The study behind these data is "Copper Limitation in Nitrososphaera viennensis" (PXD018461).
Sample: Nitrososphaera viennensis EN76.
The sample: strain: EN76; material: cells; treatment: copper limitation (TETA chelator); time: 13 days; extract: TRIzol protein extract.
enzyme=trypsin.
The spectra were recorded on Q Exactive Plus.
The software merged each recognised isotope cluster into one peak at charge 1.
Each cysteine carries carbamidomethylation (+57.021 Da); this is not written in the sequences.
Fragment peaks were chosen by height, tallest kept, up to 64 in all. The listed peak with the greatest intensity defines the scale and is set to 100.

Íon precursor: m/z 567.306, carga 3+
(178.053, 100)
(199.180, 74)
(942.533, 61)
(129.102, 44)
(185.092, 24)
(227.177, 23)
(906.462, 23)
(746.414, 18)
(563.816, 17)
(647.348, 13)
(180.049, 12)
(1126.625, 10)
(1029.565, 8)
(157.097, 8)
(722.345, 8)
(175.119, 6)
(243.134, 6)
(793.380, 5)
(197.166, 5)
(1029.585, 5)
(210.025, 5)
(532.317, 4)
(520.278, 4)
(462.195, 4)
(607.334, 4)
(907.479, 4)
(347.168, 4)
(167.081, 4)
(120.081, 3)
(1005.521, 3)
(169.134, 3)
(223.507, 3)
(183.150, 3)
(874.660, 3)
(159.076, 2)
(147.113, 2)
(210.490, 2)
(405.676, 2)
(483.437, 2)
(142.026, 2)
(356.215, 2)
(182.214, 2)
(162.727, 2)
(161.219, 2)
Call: LIEMSPSPVVDQKTR
Estimated probability: 0.99
Modifications: none | Formula: C73H126N20O24S | Share of listed intensity explained: 52% | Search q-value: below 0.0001 | Protein match: Acetyl-CoA/propionyl-CoA carboxylase, biotin carboxylation subunit (accC, A0A060HJZ9) | Neutral mass: 1698.896 Da
Fragment assignments: 157.097: internal SP-CO, 167.081: internal SP-H2O, 175.119: y1, 185.092: internal SP, 199.180: a2, 227.177: b2, 243.134: internal IE, 356.215: b3, 532.317: y4, 563.816: y10(2+), 607.334: y11(2+), 647.348: y5, 746.414: y6, 942.533: y8, 1029.565: y9, 1126.625: y10